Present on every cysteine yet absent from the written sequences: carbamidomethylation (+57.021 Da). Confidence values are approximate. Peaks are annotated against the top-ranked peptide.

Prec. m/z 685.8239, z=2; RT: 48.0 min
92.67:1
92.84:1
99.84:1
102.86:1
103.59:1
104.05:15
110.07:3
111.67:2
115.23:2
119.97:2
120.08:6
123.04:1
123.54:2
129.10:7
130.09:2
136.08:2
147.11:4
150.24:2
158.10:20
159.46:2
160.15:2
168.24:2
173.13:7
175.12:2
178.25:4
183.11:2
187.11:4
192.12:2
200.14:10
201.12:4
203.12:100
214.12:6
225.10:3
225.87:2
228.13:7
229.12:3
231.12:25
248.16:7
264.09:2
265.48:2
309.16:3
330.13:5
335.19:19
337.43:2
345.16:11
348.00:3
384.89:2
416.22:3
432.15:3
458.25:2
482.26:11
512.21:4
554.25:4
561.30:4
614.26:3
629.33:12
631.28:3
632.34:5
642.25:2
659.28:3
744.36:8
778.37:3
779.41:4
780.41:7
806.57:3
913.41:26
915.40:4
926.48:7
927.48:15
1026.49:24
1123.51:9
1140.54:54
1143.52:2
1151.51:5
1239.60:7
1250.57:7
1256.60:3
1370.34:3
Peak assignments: 147.11 y1 +K, 248.16 y2 +T, 335.19 y3 +S, 482.26 y4 +F, 913.41 y7 +H[Oxidation]DY, 1026.49 y8 +L, 1140.54 y9 +N, 1239.60 y10 +V, 231.12 b2 +MV, 345.16 b3 +N, 129.10 y1-H2O, 130.09 y1-NH3, 1123.51 y9-NH3, 203.12 a2, 200.14 int(NL-CO), 214.12 int(VN), 228.13 int(NL), 432.15 int(H[Oxidation]DY), 104.05 immonium M, 110.07 immonium H, 120.08 immonium F, 136.08 immonium Y
ID: MVNLH[Oxidation]DYFSTK
Match confidence: 70%
Next best: nothing close
Observed mass: 1369.633 Da

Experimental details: The sample was prepared from Prevotella intermedia ATCC 25611 = DSM 20706. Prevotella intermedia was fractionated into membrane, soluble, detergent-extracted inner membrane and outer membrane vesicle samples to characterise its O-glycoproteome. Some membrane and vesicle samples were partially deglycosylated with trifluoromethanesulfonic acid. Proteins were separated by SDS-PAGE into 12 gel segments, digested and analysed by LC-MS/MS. The sample: strain: ATCC 25611. The digestion used trypsin. Acquisition instrument: Orbitrap Fusion Lumos.